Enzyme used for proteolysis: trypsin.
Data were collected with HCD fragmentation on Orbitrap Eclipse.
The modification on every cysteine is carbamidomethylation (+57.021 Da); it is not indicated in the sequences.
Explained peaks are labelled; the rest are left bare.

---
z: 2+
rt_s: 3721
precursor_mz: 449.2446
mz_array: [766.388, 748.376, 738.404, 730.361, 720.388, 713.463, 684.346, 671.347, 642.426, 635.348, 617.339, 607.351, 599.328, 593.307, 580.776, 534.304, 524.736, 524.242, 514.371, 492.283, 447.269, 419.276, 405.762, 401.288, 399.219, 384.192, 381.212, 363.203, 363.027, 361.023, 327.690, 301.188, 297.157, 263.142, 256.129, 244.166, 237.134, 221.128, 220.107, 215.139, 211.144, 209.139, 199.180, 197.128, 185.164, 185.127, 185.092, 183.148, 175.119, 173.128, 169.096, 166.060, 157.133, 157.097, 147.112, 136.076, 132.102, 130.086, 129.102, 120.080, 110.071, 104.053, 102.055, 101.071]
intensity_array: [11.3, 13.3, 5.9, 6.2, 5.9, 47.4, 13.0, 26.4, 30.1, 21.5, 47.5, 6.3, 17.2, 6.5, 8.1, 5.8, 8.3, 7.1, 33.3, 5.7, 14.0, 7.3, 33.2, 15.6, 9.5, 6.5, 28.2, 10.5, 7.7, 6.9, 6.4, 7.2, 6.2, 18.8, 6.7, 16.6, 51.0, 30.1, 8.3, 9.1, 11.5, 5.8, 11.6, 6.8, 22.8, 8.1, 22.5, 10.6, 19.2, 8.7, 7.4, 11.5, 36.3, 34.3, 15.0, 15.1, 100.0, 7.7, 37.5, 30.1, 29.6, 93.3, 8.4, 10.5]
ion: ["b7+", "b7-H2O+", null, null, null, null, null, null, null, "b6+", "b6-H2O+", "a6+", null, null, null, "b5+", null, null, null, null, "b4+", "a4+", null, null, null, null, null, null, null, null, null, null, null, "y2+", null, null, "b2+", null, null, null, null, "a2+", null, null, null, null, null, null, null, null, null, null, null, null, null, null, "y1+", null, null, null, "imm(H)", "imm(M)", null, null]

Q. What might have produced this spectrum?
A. VHPISTMI
Confidence: confident, 98%

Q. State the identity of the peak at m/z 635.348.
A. m/z: 635.348 | Ion: b6+ | Description: the first 6 residues (VHPIST), charge 1+